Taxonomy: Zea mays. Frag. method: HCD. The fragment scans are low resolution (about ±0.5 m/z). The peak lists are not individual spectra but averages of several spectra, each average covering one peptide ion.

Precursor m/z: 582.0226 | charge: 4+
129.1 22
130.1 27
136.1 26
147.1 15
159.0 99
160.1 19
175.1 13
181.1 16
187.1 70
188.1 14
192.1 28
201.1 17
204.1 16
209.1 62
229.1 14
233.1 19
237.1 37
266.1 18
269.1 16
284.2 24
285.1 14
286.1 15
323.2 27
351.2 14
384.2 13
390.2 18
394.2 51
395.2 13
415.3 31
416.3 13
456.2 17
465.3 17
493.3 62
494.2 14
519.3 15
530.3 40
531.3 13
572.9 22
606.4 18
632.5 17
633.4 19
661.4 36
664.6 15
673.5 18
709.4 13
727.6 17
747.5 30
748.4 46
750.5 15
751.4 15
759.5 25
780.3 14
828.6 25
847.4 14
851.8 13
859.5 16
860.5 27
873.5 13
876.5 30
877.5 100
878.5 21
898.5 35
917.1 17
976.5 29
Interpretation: AHNAVISDM[Oxidation]RPGVNWMDMHK
Certainty: secure, 98%
PTMs: oxidation on M9; Chemical formula: C98H153N31O29S3; Intensity explained: 45%; Backbone bonds with an ion: 13 of 19
Peak identities:
* 147.1 = y1+
* 284.2 = y2+
* 415.3 = y3+
* 530.3 = y4+
* 661.4 = y5+
* 847.4 = y6+
* 759.5 = y12++
* 860.5 = y14++
* 917.1 = y15++
* 209.1 = b2+
* 323.2 = b3+
* 394.2 = b4+
* 493.3 = b5+
* 606.4 = b6+
* 633.4 = b12++
* 898.5 = b16++
* 129.1 = y1-H2O+
* 130.1 = y1-NH3+
* 181.1 = a2+
* 465.3 = a5+
* 159.0 = immonium W
* 395.2 = b4+ iso1
* 494.2 = b5+ iso1
* 531.3 = y4+ iso1